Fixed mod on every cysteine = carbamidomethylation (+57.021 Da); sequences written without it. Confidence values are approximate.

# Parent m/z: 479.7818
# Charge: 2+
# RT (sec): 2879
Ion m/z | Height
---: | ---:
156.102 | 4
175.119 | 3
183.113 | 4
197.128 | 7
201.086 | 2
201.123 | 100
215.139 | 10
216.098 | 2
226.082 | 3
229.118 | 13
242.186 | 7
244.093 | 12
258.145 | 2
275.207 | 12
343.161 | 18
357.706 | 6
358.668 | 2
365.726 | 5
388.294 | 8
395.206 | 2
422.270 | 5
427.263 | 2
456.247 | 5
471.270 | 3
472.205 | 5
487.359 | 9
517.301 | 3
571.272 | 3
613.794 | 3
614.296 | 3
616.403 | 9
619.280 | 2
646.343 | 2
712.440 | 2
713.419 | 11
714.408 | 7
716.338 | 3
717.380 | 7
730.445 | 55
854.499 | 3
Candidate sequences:
  DINEVLKK - 99%
Modifications: none
Elemental formula: C42H75N11O14
Precursor error: -0.5 ppm
Matched intensity: 79%
Cleavages seen: 6 of 7
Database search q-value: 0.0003
Protein match: Large ribosomal subunit protein uL1 (rplA, O67759)
Organism: Aquifex aeolicus
Termini: one end was not made by the enzyme
Explained peaks:
a2: 201.123
y6: 730.445
b3: 343.161
b2: 229.118
int(NE): 244.093
y2: 275.207
y6-NH3: 713.419
y5: 616.403
y4: 487.359
y3: 388.294
int(LK): 242.186
b4: 472.205
int(INEV): 456.247
y7++: 422.270
y6++: 365.726
int(NE-H2O): 226.082
b5: 571.272
parent-NH3++: 471.270
y6-H2O: 712.440
int(NE-CO): 216.098

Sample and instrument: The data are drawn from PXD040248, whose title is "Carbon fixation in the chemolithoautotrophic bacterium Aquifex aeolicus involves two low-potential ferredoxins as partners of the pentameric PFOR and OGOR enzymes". The sample derives from Aquifex aeolicus. Conditions of this sample: strain: VF5; material: cells; medium: SME mineral medium with thiosulfate under H2/CO2; time: late exponential phase; extract: total protein extract (5% SDS), S-Trap digestion. The protein sample was treated with trypsin for digestion. The fragmentation method was HCD, and the measurements were made on Q Exactive.